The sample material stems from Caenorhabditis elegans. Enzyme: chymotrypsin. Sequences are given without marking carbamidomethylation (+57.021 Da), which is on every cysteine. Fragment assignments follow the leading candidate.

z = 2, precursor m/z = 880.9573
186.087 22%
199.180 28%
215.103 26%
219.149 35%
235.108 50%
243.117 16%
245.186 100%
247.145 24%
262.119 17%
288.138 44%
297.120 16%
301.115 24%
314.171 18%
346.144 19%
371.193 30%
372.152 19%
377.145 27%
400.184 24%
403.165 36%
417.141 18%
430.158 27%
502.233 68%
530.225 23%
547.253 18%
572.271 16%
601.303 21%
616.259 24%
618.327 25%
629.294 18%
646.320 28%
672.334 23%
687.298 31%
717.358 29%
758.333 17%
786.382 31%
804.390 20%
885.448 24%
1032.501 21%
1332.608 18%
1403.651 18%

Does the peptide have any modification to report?
Nope.

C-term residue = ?
Leucine or isoleucine, L/I.

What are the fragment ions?
245.186 y2 +LL | 247.145 b2 +VF | 646.320 b6 | 717.358 b7 +A | 804.390 b8 +S | 1032.501 b10 +VE | 1332.608 b13 +NAD | 1403.651 b14 +A | 629.294 b6-NH3 | 786.382 b8-H2O | 885.448 b9-H2O | 219.149 a2 | 618.327 a6 | 301.115 internal NAD | 371.193 internal ADAI | 372.152 internal NADA | 377.145 internal FND | 400.184 internal NDGI | 430.158 internal ENAD

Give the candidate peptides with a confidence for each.
VFNDGIASVENADAILL, 99%

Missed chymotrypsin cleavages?
Missed cleavage count: 2; located after F2 and L16.